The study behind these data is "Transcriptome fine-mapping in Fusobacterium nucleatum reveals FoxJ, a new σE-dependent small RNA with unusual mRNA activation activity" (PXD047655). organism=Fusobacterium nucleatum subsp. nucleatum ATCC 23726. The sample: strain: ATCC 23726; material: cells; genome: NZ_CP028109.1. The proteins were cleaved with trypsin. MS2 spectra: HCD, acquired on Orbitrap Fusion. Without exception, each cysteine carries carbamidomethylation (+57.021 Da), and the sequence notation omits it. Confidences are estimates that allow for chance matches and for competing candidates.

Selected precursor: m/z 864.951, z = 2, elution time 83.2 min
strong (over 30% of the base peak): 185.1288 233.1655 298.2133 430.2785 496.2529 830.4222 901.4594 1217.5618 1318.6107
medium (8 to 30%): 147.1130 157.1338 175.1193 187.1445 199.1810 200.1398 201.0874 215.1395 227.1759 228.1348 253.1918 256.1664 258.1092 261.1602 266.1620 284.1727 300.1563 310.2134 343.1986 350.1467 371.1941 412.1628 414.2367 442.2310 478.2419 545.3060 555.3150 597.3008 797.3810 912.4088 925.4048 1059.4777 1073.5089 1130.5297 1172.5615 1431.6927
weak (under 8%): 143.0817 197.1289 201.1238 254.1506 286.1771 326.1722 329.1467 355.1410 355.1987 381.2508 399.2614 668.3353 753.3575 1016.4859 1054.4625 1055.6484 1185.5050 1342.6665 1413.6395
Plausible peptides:
  LAILTSGGDAPGMN[Deamidated]AAIR (0.98)
Mods: deamidation on N14; Formula: C73H125N21O25S; Calculated mass: 1727.8876 Da; Cleavages seen: 12 of 17; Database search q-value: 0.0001; Neutral mass: 1727.887 Da; Order not shown by the fragments: L1-A2, P11-M13, A15-I17
Assigned peaks: 175.1193 [y1 +R], 430.2785 [y4 +AAI], 545.3060 [y5 +N[Deamidated]], 830.4222 [y8 +PGM], 901.4594 [y9 +A], 1016.4859 [y10 +D], 1073.5089 [y11 +G], 1130.5297 [y12 +G], 1217.5618 [y13 +S], 1318.6107 [y14 +T], 1431.6927 [y15 +L], 185.1288 [b2 +LA], 298.2133 [b3 +I], 157.1338 [a2], 143.0817 [internal-AA], 187.1445 [internal-LT-CO], 197.1289 [internal-LT-H2O], 199.1810 [internal-IL-CO], 215.1395 [internal-LT], 227.1759 [internal-IL], 256.1664 [internal-AAI], 258.1092 [internal-N[Deamidated]AA], 371.1941 [internal-N[Deamidated]AAI], 399.2614 [internal-AILT]